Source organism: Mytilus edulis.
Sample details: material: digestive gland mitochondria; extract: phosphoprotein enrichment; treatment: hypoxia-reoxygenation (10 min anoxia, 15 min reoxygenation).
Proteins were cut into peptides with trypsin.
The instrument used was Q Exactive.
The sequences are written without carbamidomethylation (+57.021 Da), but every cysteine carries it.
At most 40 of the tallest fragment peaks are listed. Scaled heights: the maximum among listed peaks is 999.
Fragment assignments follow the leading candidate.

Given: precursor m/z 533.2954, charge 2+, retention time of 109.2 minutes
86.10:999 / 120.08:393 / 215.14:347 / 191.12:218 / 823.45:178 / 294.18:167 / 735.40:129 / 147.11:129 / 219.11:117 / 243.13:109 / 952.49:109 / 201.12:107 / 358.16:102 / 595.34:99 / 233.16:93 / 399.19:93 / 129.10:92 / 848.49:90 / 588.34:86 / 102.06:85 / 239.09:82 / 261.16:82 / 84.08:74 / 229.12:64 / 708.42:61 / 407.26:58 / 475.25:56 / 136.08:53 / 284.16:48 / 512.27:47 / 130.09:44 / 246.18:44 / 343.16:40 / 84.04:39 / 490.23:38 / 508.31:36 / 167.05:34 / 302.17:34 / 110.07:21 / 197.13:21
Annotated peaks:
m/z 147.11: y1
m/z 294.18: y2
m/z 407.26: y3
m/z 508.31: y4
m/z 595.34: y5
m/z 708.42: y6
m/z 823.45: y7
m/z 952.49: y8
m/z 243.13: b2
m/z 358.16: b3
m/z 129.10: y1-H2O
m/z 130.09: y1-NH3
m/z 215.14: a2
m/z 201.12: IS internal
m/z 229.12: DI internal
m/z 233.16: LF-CO internal
m/z 261.16: LF internal
m/z 284.16: IST-H2O internal
m/z 302.17: IST internal
m/z 84.04: immonium E-H2O
m/z 84.08: immonium K-NH3
m/z 86.10: immonium L/I
m/z 102.06: immonium E
m/z 120.08: immonium F
Leading candidate: LEDISTLFK - 99%
Mods: none | Calculated mass: 1064.5754 Da | Mass error: +0.8 ppm | Backbone bonds with an ion: 8 of 8 | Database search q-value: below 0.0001 | Observed mass: 1064.576 Da | Order not fixed by the main ion series: none